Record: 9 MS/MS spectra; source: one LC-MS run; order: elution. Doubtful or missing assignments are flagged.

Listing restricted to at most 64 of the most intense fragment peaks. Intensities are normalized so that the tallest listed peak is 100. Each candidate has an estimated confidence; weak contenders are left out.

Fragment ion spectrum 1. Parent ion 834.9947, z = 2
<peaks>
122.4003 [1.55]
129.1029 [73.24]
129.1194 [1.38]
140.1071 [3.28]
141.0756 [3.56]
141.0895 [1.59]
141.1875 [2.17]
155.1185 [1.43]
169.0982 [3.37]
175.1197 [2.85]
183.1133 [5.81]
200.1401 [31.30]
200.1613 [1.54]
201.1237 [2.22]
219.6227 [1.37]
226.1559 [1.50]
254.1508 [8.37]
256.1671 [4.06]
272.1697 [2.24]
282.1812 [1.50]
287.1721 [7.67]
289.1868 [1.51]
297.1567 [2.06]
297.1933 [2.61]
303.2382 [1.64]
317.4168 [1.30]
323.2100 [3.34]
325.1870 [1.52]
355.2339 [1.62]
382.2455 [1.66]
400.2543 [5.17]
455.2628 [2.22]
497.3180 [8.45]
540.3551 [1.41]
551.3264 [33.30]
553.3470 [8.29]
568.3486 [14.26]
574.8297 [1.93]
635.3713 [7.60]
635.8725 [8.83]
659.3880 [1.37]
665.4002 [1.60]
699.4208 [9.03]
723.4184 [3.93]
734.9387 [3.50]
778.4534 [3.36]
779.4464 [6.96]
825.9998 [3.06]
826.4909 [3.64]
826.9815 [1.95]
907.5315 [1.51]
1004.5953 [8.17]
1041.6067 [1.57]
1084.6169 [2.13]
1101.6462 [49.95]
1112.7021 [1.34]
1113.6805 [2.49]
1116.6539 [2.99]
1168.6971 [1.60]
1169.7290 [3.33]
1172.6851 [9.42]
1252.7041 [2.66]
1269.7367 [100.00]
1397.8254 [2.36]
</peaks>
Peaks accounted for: no ion series assigned
Leading candidate: no peptide assigned

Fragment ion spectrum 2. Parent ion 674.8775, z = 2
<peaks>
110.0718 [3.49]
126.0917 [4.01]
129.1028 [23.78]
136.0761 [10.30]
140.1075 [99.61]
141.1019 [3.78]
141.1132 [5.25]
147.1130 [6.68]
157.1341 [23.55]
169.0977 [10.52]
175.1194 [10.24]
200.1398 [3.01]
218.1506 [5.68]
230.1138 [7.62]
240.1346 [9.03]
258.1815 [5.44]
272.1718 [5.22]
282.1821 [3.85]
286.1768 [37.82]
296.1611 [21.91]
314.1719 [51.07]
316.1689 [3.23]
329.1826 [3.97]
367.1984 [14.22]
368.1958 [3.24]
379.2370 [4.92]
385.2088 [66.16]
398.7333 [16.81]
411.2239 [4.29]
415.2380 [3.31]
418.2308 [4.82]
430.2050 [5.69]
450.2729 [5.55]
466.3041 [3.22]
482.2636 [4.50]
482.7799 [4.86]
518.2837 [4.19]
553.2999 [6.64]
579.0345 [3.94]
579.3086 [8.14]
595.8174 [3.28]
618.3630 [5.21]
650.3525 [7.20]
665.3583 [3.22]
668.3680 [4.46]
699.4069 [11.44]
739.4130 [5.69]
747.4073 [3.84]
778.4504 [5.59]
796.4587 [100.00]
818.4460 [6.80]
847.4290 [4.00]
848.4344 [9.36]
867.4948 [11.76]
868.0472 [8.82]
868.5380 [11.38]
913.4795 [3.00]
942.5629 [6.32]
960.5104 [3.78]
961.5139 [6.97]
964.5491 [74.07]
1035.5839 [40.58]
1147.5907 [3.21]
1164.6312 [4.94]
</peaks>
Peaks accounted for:
- y(1)-H2O, 129.1028
- int(AP-CO), 141.1019
- y(1), 147.1130
- a(1), 157.1341
- int(AP), 169.0977
- y(2)-H2O, 200.1398
- y(2), 218.1506
- int(APA), 240.1346
- int(PK[Propionyl]), 282.1821
- a(2), 286.1768
- b(2)-H2O, 296.1611
- b(2), 314.1719
- y(3)-H2O, 329.1826
- b(3)-H2O, 367.1984
- int(PPK[Propionyl]), 379.2370
- b(3), 385.2088
- y(7)++, 398.7333
- y(4), 418.2308
- int(APPK[Propionyl]), 450.2729
- b(4), 482.2636
- y(9)++, 482.7799
- b(5), 553.2999
- int(PAPPK[Propionyl]A), 618.3630
- b(6), 650.3525
- y(6), 699.4069
- b(7), 747.4073
- y(7)-H2O, 778.4504
- y(7), 796.4587
- y(8), 867.4948
- y(9), 964.5491
- y(10), 1035.5839
- y(11), 1164.6312
Leading candidate: K[Propionyl]EAPAPPK[Propionyl]AEAK
Probability correct: 90%

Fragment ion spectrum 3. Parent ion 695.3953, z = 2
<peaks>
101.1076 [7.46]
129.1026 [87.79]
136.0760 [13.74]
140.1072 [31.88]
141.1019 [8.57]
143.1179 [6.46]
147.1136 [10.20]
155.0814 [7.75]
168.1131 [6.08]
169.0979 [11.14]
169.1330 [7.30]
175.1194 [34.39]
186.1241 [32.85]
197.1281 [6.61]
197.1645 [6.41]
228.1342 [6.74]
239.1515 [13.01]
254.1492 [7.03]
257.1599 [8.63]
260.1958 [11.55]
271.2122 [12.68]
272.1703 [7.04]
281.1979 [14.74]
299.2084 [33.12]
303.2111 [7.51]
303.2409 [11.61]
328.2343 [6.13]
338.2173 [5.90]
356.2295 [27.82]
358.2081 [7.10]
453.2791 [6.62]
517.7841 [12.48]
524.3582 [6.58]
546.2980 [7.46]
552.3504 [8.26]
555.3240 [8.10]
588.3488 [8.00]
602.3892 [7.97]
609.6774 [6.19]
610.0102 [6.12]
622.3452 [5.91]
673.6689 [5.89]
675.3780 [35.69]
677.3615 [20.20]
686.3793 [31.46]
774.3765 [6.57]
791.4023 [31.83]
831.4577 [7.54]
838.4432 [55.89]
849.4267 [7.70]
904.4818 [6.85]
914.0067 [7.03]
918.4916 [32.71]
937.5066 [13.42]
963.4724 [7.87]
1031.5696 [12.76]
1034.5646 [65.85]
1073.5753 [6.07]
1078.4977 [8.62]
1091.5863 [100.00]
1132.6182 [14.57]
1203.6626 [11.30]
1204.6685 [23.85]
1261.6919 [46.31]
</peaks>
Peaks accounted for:
- a(1), 101.1076
- Imm-Y, 136.0760
- int(GP), 155.0814
- b(2)-H2O, 168.1131
- b(2)-NH3, 169.0979
- int(PV-CO), 169.1330
- y(1), 175.1194
- b(2), 186.1241
- int(PV), 197.1281
- int(GIG), 228.1342
- int(GPV), 254.1492
- a(3), 271.2122
- b(3)-H2O, 281.1979
- b(3), 299.2084
- a(4), 328.2343
- b(4)-H2O, 338.2173
- b(4), 356.2295
- b(7)++, 358.2081
- b(5), 453.2791
- y(9)++, 517.7841
- a(6), 524.3582
- y(10)++, 546.2980
- b(6), 552.3504
- y(5), 588.3488
- y(12)-H2O++, 622.3452
- y(6), 675.3780
- y(7), 838.4432
- y(8), 937.5066
- y(9), 1034.5646
- y(10)-H2O, 1073.5753
- y(10), 1091.5863
- y(11), 1204.6685
- y(12), 1261.6919
Leading candidate: KGIGPVYSSK[Propionyl]AAR
Probability correct: 85%

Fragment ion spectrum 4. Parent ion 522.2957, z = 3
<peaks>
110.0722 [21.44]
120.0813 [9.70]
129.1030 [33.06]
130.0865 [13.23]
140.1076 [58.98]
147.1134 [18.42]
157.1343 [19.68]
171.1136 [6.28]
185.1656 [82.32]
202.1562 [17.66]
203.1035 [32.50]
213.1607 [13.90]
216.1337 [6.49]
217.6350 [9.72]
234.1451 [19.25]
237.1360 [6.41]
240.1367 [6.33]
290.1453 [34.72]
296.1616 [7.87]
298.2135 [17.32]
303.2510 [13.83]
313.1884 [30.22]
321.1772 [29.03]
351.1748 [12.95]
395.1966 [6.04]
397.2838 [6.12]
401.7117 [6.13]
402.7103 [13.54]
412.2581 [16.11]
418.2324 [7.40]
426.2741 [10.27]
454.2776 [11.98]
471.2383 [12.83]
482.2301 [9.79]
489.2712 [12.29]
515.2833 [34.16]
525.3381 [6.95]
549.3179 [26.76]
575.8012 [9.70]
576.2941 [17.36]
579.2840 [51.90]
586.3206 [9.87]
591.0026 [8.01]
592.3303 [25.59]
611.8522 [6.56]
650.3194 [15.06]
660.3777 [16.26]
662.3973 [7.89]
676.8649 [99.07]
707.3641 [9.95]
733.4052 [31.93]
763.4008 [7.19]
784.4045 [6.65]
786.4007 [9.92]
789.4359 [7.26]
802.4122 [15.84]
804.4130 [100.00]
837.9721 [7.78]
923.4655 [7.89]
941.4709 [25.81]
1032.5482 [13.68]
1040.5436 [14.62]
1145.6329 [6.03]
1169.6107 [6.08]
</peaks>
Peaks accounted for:
- Imm-H, 110.0722
- y(1)-H2O, 129.1030
- y(1)-NH3, 130.0865
- y(1), 147.1134
- int(GI), 171.1136
- a(2), 185.1656
- b(2), 213.1607
- y(2)-H2O, 216.1337
- y(4)++, 217.6350
- y(2), 234.1451
- y(5)-H2O++, 237.1360
- int(LK[Propionyl]), 298.2135
- int(K[Propionyl]Q), 313.1884
- y(3), 321.1772
- b(3), 397.2838
- y(8)++, 402.7103
- int(K[Propionyl]QV), 412.2581
- int(LK[Propionyl]Q), 426.2741
- y(9)++, 471.2383
- y(13)+++, 489.2712
- b(4), 525.3381
- int(K[Propionyl]QVH), 549.3179
- y(11)-H2O++, 575.8012
- y(11)-NH3++, 576.2941
- y(6), 592.3303
- y(12)++, 676.8649
- y(7), 707.3641
- y(13)++, 733.4052
- y(8)-H2O, 786.4007
- y(8), 804.4130
- y(9)-H2O, 923.4655
- y(9), 941.4709
- y(10), 1040.5436
Leading candidate: VLK[Propionyl]QVHPDTGISSK
Probability correct: 90%

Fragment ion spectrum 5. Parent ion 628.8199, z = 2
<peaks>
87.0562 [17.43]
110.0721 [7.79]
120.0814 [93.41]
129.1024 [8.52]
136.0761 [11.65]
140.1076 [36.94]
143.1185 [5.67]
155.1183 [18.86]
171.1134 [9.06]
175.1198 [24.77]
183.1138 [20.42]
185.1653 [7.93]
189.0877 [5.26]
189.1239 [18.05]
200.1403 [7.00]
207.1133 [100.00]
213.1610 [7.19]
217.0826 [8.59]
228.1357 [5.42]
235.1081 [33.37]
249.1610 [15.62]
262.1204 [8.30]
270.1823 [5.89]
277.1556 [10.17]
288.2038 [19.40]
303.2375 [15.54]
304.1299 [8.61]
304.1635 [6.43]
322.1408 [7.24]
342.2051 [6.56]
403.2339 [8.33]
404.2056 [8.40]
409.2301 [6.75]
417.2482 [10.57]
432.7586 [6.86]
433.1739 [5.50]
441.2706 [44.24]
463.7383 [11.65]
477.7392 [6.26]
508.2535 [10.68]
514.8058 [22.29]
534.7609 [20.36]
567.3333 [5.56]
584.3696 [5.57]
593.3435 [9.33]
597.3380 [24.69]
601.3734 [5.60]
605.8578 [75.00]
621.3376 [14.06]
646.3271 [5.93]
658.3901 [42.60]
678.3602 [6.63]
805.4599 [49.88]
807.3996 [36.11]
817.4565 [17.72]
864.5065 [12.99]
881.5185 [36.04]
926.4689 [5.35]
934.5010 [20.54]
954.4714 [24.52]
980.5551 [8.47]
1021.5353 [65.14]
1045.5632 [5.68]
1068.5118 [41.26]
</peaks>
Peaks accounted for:
- Imm-F, 120.0814
- y(1), 175.1198
- a(2), 207.1133
- b(2), 235.1081
- b(3)-H2O, 304.1299
- y(2), 304.1635
- b(3), 322.1408
- y(6)++, 403.2339
- y(3), 417.2482
- b(4)-H2O, 433.1739
- y(4), 601.3734
- y(5), 658.3901
- y(6), 805.4599
- y(7), 934.5010
- y(8), 1021.5353
Leading candidate: SFSEFGK[Propionyl]LER via the M+1 peak
Probability correct: 90%

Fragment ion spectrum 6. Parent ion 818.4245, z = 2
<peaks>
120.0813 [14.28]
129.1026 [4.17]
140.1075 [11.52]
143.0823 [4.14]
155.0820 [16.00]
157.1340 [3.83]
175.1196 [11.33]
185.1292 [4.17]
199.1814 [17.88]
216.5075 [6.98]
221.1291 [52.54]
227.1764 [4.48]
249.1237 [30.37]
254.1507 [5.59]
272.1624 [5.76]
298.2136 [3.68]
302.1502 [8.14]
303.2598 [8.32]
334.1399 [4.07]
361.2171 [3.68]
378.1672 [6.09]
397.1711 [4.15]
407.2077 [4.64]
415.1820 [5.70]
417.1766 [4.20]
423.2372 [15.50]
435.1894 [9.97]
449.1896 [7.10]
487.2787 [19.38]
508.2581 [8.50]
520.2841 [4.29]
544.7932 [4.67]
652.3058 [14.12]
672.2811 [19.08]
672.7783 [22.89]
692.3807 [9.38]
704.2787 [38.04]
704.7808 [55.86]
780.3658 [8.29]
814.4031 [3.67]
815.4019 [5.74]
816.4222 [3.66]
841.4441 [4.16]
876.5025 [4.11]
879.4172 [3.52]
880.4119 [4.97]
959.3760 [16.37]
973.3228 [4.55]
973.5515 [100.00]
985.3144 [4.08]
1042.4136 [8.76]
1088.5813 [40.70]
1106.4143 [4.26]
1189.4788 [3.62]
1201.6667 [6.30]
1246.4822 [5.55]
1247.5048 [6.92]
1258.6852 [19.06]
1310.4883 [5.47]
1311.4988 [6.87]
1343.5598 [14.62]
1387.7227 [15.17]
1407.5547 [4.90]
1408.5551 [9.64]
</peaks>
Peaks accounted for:
- Imm-F, 120.0813
- y(1), 175.1196
- a(2), 221.1291
- b(2), 249.1237
- int(FEG), 334.1399
- b(3), 378.1672
- y(3), 407.2077
- int(EGID), 415.1820
- b(4)-H2O, 417.1766
- b(4), 435.1894
- y(7)++, 487.2787
- y(4), 508.2581
- y(8)++, 544.7932
- y(5), 692.3807
- y(6), 876.5025
- y(7), 973.5515
- y(8), 1088.5813
- y(9), 1201.6667
- y(10), 1258.6852
- y(11), 1387.7227
Leading candidate: TFEGIDPK[Propionyl]K[Propionyl]TTMR
Probability correct: 90%

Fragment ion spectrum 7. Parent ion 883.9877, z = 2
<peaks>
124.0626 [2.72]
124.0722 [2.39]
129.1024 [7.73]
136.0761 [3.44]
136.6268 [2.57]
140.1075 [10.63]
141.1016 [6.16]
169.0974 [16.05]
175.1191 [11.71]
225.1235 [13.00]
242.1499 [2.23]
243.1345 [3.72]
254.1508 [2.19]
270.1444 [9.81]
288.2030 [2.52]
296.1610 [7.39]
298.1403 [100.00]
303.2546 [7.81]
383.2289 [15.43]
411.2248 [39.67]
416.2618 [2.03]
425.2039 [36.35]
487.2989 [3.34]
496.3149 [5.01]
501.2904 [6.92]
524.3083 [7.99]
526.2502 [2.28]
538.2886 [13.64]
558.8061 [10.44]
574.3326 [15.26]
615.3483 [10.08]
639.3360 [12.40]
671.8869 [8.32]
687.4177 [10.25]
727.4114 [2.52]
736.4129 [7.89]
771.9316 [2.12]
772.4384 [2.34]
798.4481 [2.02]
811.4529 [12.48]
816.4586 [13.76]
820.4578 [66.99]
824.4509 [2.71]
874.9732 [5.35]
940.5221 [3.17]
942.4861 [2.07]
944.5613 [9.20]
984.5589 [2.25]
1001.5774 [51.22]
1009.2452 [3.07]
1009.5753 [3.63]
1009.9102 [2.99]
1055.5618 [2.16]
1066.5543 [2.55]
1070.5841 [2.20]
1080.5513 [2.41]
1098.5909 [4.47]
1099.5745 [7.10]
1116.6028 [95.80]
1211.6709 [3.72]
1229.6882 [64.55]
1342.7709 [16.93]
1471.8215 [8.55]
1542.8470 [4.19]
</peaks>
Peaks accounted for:
- a(2), 141.1016
- b(2), 169.0974
- y(1), 175.1191
- y(2), 288.2030
- y(3), 416.2618
- y(4), 487.2989
- y(5), 574.3326
- y(6), 687.4177
- y(7)-H2O, 798.4481
- y(7), 816.4586
- precursor-H2O++, 874.9732
- b(10), 1080.5513
Leading candidate: APAEILN[Deamidated]GK[Propionyl]EISAQIR
Probability correct: 40%

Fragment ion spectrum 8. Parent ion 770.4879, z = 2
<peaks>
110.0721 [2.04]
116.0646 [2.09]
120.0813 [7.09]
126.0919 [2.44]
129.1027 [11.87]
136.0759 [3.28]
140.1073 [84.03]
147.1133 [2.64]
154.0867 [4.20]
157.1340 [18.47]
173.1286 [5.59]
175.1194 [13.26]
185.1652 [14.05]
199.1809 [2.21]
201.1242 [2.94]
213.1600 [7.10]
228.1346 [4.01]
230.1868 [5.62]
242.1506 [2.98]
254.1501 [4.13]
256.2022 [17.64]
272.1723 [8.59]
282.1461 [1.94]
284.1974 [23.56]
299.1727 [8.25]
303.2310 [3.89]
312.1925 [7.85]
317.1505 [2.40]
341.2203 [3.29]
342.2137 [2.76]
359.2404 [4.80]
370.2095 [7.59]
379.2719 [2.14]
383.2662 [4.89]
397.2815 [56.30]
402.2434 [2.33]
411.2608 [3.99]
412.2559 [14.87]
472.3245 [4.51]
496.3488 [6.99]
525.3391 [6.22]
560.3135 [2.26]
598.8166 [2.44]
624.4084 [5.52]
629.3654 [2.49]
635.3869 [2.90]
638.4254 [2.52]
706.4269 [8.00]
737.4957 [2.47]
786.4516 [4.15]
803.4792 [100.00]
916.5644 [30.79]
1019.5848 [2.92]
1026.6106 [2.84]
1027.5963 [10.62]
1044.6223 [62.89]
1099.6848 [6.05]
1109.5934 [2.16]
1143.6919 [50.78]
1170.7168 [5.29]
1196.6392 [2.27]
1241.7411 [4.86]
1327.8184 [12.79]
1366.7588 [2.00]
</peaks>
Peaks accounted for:
- Imm-Y, 136.0759
- y(1), 175.1194
- a(2), 185.1652
- b(2), 213.1600
- int(VQ), 228.1346
- int(QL), 242.1506
- int(VK[Propionyl]-CO), 256.2022
- int(VK[Propionyl]), 284.1974
- int(VQL), 341.2203
- y(2)-NH3, 342.2137
- y(2), 359.2404
- b(3)-H2O, 379.2719
- int(VK[Propionyl]V), 383.2662
- b(3), 397.2815
- y(6)++, 402.2434
- int(K[Propionyl]VQ), 412.2559
- y(3), 472.3245
- b(4), 496.3488
- int(K[Propionyl]VQL), 525.3391
- b(5), 624.4084
- int(PAYLK[Propionyl]), 629.3654
- y(4), 635.3869
- y(5), 706.4269
- b(6), 737.4957
- y(6)-NH3, 786.4516
- y(6), 803.4792
- y(7), 916.5644
- y(8)-NH3, 1027.5963
- y(8), 1044.6223
- y(9), 1143.6919
- y(10), 1327.8184
Leading candidate: IVK[Propionyl]VQLPAYLK[Propionyl]R
Probability correct: 90%

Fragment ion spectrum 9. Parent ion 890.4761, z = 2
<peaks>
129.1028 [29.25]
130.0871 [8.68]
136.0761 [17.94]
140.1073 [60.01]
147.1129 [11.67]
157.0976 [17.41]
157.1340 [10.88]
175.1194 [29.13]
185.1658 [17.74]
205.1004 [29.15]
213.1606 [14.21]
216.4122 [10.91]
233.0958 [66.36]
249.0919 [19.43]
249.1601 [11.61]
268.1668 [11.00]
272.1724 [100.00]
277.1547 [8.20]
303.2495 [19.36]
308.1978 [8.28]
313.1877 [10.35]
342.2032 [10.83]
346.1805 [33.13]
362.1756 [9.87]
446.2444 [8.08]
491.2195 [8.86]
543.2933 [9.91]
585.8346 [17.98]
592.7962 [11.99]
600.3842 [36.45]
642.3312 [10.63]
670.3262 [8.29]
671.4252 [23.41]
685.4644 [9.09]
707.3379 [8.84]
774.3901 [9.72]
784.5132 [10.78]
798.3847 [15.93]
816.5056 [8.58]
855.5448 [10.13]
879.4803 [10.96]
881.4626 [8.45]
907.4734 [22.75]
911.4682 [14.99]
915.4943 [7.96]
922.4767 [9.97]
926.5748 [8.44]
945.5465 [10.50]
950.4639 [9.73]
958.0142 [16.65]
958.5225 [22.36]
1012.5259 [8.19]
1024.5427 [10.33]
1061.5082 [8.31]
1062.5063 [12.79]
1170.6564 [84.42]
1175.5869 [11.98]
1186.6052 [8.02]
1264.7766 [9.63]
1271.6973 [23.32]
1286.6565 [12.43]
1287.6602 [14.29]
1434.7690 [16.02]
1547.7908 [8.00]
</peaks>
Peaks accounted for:
- y(1)-H2O, 129.1028
- y(1)-NH3, 130.0871
- Imm-Y, 136.0761
- y(1), 147.1129
- a(2), 205.1004
- b(2), 233.0958
- b(3), 346.1805
- y(9)++, 585.8346
- int(PQEMK[Propionyl]), 670.3262
- y(5), 685.4644
- b(6), 707.3379
- int(PQEMK[Propionyl]Q), 798.3847
- y(6), 816.5056
- precursor-H2O++, 881.4626
- y(7), 945.5465
- y(9), 1170.6564
- y(10), 1271.6973
- y(11), 1434.7690
Leading candidate: TMLYTPQEMK[Propionyl]QIIK
Probability correct: 90%

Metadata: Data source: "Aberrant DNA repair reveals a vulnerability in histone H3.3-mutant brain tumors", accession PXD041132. The sample comes from Homo sapiens. Sample details: strain: U2OS; material: cells (histone gel bands from total extract). Digestion enzyme: trypsin. Acquisition details: instrument Q Exactive HF, fragmentation HCD.